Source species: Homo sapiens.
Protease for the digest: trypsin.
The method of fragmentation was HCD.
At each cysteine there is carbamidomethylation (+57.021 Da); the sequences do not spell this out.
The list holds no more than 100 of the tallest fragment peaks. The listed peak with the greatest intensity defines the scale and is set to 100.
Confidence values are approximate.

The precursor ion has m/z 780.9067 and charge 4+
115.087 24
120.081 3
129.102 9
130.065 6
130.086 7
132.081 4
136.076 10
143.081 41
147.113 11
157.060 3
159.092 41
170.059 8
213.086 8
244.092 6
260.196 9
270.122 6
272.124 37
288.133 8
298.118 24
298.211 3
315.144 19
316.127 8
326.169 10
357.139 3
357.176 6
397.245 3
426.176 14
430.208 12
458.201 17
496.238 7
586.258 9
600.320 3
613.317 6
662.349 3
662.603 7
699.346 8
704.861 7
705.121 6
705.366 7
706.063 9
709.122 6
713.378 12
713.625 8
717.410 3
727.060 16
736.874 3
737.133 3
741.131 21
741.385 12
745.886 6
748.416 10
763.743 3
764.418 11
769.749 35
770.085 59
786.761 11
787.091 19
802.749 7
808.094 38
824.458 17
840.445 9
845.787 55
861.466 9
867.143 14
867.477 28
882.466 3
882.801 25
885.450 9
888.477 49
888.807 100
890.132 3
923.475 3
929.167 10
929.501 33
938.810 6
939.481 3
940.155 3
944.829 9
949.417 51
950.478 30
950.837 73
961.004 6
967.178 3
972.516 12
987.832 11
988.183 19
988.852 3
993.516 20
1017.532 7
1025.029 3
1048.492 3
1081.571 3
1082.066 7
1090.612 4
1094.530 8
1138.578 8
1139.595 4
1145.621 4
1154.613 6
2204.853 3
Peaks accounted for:
a2 115.087
y1-H2O 129.102
y1-NH3 130.086
imm. Y 136.076
b2 143.081
y1 147.113
imm. W 159.092
y2 260.196
b3 272.124
internal QLD 357.176
a4 430.208
b4 458.201
b5 586.258
b6 699.346
y19³⁺ 727.060
y20³⁺ 769.749
y20³⁺ 13C 770.085
y21³⁺ 808.094
y22³⁺ 845.787
y23³⁺ 888.477
y23³⁺ 13C 888.807
y25³⁺ 993.516
y19-NH3²⁺ 1081.571
y19-NH3²⁺ 13C 1082.066
b20-NH3²⁺ 1139.595
y20-NH3²⁺ 1145.621
Peptide: AAEWQLDQPSWSGRLRITAKGQM[+15.9949]AYIK - 90%
Mods: oxidation on M23
Elemental formula: C139H218N40O40S
Calculated monoisotopic mass: 3119.5975 Da
Precursor mass error: +0.1 ppm
Explained intensity: 45%
Backbone bonds with an ion: 9 of 26
Source protein: Adaptin ear-binding coat-associated protein 2 (NECAP2, Q9NVZ3)
Protein positions: 32-58
Measured neutral mass: 3119.598 Da